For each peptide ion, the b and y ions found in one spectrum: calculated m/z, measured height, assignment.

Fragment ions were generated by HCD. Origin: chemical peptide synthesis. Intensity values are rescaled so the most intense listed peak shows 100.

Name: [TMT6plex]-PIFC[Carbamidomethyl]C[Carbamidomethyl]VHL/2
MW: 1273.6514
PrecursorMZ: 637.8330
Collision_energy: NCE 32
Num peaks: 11
269.16 100 y2
368.23 5 y3
440.31 13 b2
528.26 2 y4
572.29 48 b7++
587.38 12 b3
688.29 2 y5
747.41 11 b4
835.36 2 y6
907.44 31 b5
1006.51 42 b6

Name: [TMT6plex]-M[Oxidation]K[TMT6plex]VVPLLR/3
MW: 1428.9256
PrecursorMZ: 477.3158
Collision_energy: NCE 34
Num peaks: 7
175.12 100 y1
417.27 14 b3++
466.80 57 b4++
498.34 29 y4
527.37 29 y7++
571.87 43 b6++
628.41 14 b7++

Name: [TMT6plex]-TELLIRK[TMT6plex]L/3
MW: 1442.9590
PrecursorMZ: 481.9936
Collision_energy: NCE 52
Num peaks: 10
132.10 1 y1
323.23 1 y3++
331.22 32 b1
379.78 1 y4++
436.32 2 y5++
460.26 100 b2
489.36 14 y2
573.34 36 b3
686.43 10 b4
799.51 2 b5

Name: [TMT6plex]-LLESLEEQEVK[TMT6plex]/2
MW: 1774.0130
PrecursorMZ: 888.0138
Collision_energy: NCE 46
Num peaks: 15
343.25 100 b1
376.28 40 y1
456.34 42 b2
475.34 21 y2
585.38 54 b3
604.39 7 y3
672.41 41 b4
732.45 4 y4
785.50 12 b5
861.49 3 y5
914.54 14 b6
990.53 2 y6
1043.58 6 b7
1171.64 3 b8
1300.68 1 b9

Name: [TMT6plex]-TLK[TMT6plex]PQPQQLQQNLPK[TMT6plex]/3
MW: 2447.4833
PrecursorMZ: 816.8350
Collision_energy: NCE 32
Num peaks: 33
237.17 2 y2++
331.22 5 b1
376.28 9 y1
401.28 16 b3++
444.30 4 b2
473.33 100 y2
513.84 34 b5++
562.37 3 b6++
586.41 14 y3
626.39 27 b7++
690.42 55 b8++
700.46 21 y4
711.92 8 y10++
746.97 34 b9++
801.56 23 b3
811.00 29 b10++
824.47 3 y12++
828.51 18 y5
875.02 17 b11++
932.05 26 b12++
956.57 16 y6
988.59 16 b13++
1003.10 2 y13++
1026.67 18 b5
1059.64 2 y14++
1069.66 10 y7
1197.72 3 y8
1251.78 4 b7
1379.84 4 b8
1422.83 5 y10
1492.93 3 b9
1620.98 1 b10
1647.94 3 y12